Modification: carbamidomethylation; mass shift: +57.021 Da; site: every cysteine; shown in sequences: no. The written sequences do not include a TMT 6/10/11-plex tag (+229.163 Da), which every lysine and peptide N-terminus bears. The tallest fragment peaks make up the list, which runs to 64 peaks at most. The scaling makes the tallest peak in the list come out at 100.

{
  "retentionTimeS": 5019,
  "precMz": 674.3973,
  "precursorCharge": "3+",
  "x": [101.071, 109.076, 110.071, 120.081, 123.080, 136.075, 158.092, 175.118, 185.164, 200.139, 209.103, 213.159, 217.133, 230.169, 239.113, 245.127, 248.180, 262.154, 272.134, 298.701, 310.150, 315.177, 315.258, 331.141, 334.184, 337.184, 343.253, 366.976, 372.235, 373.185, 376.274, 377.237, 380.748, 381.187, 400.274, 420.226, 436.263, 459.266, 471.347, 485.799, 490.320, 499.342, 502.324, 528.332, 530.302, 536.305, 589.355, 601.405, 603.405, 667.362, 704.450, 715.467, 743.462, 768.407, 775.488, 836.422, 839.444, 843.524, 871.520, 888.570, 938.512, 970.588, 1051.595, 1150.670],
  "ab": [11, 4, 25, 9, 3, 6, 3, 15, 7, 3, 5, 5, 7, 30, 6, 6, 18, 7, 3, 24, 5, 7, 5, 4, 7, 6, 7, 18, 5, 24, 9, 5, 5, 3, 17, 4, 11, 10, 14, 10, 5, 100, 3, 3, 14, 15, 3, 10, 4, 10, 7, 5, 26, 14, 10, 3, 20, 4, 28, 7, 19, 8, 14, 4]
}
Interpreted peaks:
ion	m/z
y1	175.118
y4	459.266
y5	530.302
y6	667.362
y6^2	334.184
y7	768.407
y8	839.444
y8^2	420.226
y9	938.512
y10	1051.595
y11	1150.670
b1	343.253
b2	400.274
b3	499.342
b5	743.462
b6	871.520
b7	970.588
y1-NH3	158.092
y2-NH3	272.134
a1	315.258
a3	471.347
a5	715.467
a6	843.524
internal VL-CO	185.164
internal HA	209.103
internal VL	213.159
internal PF-CO	217.133
internal TH	239.113
internal PF	245.127
internal ATH	310.150
internal PFQ	373.185
internal ATHA	381.187
Q immonium	101.071
H immonium	110.071
F immonium	120.081
whole tag	230.169
Match: LGVPFQVLVATHAGLNR - 0.99
Chemical formula: C90[13C]4H154N25[15N]O23
Calculated monoisotopic mass: 2020.1785 Da
Share of listed intensity explained: 70%
Bond coverage: 13 of 16
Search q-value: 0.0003
Protein: Bifunctional polynucleotide phosphatase/kinase (Pnkp, Q9JLV6)
Neutral mass: 2020.170 Da

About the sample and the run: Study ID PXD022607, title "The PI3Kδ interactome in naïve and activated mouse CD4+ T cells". In terms of species, the sample is from Mus musculus. Sample details: material: CD4+ T cell blasts; extract: streptavidin affinity purification; mixed: p110δ-AviTag vs control pull-down, unstimulated vs TCR-stimulated. Proteolysis was carried out with trypsin. Instrument used: Q Exactive Plus. Fragmentation used: HCD.